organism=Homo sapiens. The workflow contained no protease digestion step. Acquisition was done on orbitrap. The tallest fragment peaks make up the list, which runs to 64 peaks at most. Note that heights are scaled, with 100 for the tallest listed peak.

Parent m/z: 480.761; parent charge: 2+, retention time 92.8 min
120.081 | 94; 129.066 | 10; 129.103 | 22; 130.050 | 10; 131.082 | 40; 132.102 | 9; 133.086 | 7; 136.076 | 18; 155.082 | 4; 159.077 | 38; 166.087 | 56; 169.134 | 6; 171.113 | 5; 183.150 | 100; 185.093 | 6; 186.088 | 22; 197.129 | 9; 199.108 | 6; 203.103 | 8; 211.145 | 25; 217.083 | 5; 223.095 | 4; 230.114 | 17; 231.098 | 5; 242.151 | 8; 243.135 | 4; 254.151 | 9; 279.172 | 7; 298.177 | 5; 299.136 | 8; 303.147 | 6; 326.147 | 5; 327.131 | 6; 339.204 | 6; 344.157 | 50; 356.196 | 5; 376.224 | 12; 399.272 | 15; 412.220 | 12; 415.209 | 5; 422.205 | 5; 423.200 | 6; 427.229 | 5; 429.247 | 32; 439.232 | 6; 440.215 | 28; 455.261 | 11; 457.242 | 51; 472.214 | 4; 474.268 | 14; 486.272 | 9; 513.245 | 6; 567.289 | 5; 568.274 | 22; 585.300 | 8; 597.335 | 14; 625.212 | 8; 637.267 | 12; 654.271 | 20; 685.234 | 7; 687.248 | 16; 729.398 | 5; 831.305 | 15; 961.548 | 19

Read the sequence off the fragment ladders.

Precursor record: m/z 480.761 | charge 2+ | neutral mass 959.507 Da.

Series: y; read from: C-terminus; start: water plus a proton (19.018):
y1 166.087: +147.069 = F
y2 279.172: +113.085 = L/I
y3 376.224: +97.052 = P
From: last y ion; to: whole peptide (MH+); difference: 584.29 = residues left unassigned

b-ion series, N-terminus onward, starting at 1.007 (a proton):
b2 159.077: +158.070 = perhaps A + S, or G + T (order unknown)
b3 230.114: +71.037 = A
b4 344.157: +114.043 = N
b5 457.242: +113.085 = L/I
b6 585.300: +128.058 = Q
The gap from the last b ion to the whole peptide (MH+, less water) is 357.20, which corresponds to residues left unassigned

Sequence with mass gaps: [158.070]ANLQPLF. Read L as L or I.

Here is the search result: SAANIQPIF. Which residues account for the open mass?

158.070 Da is SA, whose residues add up to 158.069.
Calculated mass 959.508 Da; observed 959.507 Da.

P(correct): 99%
Explained peaks:
- 183.150: int. PI-28
- 120.081: imm. F
- 166.087: y1
- 457.242: b5
- 344.157: b4
- 131.082: a2
- 159.077: b2
- 429.247: a5
- 440.215: b5-17
- 211.145: int. PI
- 568.274: b6-17
- 186.088: int. AN
- 230.114: b3
- 376.224: y3
- 486.272: y4-18
- 242.151: int. IQ
- 585.300: b6
- 279.172: y2
- 439.232: b5-18
- 327.131: b4-17
- 339.204: int. IQP
- 326.147: b4-18
- 427.229: int. ANIQ
- 567.289: b6-18
- 356.196: int. NIQ